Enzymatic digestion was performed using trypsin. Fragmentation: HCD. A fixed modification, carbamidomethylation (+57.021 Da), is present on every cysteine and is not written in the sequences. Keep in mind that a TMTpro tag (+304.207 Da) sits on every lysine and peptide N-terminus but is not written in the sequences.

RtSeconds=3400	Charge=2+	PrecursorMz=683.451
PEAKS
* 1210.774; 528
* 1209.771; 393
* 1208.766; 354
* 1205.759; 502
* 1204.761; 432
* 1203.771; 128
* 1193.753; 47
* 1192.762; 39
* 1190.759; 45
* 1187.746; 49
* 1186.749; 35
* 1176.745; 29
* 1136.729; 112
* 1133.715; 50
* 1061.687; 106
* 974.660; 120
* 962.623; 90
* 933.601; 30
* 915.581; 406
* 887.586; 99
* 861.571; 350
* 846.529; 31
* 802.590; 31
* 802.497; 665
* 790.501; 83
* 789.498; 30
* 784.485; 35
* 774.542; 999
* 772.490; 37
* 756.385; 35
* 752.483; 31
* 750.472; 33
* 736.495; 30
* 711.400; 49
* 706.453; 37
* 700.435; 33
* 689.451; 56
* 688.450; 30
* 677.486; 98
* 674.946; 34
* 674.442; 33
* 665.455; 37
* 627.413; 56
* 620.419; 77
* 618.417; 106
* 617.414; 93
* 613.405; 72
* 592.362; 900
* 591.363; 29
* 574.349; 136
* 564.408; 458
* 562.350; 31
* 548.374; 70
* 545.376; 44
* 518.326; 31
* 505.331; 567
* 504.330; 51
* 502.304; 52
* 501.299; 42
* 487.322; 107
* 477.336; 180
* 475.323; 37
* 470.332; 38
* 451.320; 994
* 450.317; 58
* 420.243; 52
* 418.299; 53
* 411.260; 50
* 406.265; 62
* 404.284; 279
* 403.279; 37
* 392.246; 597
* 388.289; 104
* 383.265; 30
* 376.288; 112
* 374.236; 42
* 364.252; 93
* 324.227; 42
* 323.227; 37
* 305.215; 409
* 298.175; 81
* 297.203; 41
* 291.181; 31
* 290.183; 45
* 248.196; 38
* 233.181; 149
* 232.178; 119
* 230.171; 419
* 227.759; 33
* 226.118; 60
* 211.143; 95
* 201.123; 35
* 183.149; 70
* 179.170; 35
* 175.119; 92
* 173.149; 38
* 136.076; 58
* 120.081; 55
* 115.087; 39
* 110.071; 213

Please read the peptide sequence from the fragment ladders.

Precursor at m/z 683.451 and 2+, hence neutral mass 1364.887 Da.

y series (read from the C-terminus; start 19.018, water plus a proton):
y1 451.320: +432.302 = K(+304.21)
y2 564.408: +113.088 = L/I
y3 677.486: +113.078 = L/I
y4 774.542: +97.056 = P
y5 861.571: +87.029 = S
y6 974.660: +113.089 = L/I
From the last y ion up to MH+: 391.23 = S with the terminal +304.21

The b-ion series, read from the N-terminus, with a start of 1.007 (one proton):
b1 392.246: +391.239 = S with the terminal +304.21
b2 505.331: +113.085 = L/I
b3 592.362: +87.031 = S
b5 802.497: +210.135 = a gap, perhaps L/I + P
b6 915.581: +113.084 = L/I
Remaining mass between the last b ion and MH+ - H2O: 432.30 = K(+304.21)

With a calculated mass of 1364.889 Da, SLSPLIK is the matched peptide. The masses do not tell L from I, so that choice is not read from the ladders.

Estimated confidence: firm
Fragment assignments: int(PL-CO) 183.149 | int(LS) 201.123 | int(PL) 211.143 | int(LSP) 298.175 | cleaved tag 305.215 | int(PLI) 324.227 | a_1 364.252 | b_1 392.246 | int(LSPL) 411.260 | y_1 451.320 | a_2 477.336 | b_2-H2O 487.322 | b_2 505.331 | y_2 564.408 | b_3-H2O 574.349 | b_3 592.362 | p-H2O++ 674.442 | p-NH3++ 674.946 | y_3 677.486 | y_4 774.542 | b_5-H2O 784.485 | b_5 802.497 | y_5 861.571 | a_6 887.586 | b_6 915.581 | y_6 974.660